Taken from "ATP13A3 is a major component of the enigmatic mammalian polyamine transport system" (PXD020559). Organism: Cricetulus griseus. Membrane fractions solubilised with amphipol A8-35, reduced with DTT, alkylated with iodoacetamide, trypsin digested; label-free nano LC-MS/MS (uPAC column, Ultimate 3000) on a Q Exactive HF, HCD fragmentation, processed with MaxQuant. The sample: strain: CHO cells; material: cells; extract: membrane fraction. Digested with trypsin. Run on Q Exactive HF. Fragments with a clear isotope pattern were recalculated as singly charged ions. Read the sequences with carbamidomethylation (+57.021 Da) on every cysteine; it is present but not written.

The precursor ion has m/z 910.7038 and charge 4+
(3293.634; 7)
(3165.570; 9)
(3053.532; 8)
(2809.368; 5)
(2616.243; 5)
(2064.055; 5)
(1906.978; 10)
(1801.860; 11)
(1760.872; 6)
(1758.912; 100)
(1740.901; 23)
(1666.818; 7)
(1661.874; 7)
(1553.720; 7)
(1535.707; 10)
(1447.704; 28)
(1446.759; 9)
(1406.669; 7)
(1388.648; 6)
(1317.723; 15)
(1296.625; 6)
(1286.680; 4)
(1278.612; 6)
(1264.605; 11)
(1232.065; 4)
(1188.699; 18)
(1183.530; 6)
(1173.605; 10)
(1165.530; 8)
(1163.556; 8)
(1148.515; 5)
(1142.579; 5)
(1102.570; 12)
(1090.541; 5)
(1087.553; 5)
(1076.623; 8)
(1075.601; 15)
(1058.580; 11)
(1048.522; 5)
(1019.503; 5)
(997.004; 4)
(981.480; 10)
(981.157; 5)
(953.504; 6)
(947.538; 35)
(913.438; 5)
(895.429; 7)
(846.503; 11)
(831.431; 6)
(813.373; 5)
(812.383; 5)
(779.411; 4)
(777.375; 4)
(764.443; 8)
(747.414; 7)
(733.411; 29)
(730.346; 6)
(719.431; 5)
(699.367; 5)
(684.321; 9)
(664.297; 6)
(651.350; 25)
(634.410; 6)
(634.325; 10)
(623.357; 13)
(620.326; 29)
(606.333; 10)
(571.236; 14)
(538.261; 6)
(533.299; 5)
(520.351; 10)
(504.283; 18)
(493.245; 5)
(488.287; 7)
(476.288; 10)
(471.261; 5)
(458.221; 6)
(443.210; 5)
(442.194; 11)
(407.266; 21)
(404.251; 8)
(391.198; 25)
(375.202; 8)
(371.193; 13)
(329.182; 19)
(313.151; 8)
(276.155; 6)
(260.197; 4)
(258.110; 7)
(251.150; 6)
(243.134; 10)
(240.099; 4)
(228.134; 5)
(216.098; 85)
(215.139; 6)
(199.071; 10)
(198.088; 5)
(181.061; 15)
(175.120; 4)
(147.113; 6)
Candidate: SQIEQLNQQNHQQASFPSQEELQTIISEKEK
Reliability: 0.99
Also possible: n/a
Modifications: none; Chemical formula: C154H247N45O57; Calculated monoisotopic mass: 3638.7812 Da; Precursor mass error: +1.3 ppm; Share of listed intensity explained: 55%; Bonds covered: 21 of 30; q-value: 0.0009; Residues whose order the peaks leave open: S1-Q2, Q5-L6, N7-Q13, S18-Q19
Labelled peaks:
- 1758.912: y15
- 216.098: b2
- 947.538: y8
- 620.326: y5
- 733.411: y6
- 1740.901: y15-H2O
- 329.182: b3
- 1188.699: y10
- 1317.723: y11
- 1075.601: y9
- 571.236: internal PSQEE
- 371.193: internal QIE
- 442.194: internal PSQE
- 1058.580: y9-NH3
- 846.503: y7
- 199.071: b2-NH3
- 243.134: internal IE
- 3165.570: y27-NH3
- 1446.759: y12
- 684.321: internal PSQEEL
- 404.251: y3
- 313.151: internal PSQ
- 1661.874: y14
- 3293.634: y28-H2O
- 258.110: internal EQ
- 1388.648: b24-H2O 2+
- 953.504: y16 2+
- 458.221: b4
- 147.113: y1
- 276.155: y2
- 215.139: internal TI
- 831.431: y14 2+
- 2064.055: y18
- 228.134: internal LN
- 198.088: b2-H2O
- 981.157: y25 3+
- 1087.553: y19-H2O 2+
- 699.367: b6
- 2809.368: y24-H2O
- 533.299: y4
- 997.004: y17 2+
- 779.411: y13-NH3 2+
- 240.099: internal EQ-H2O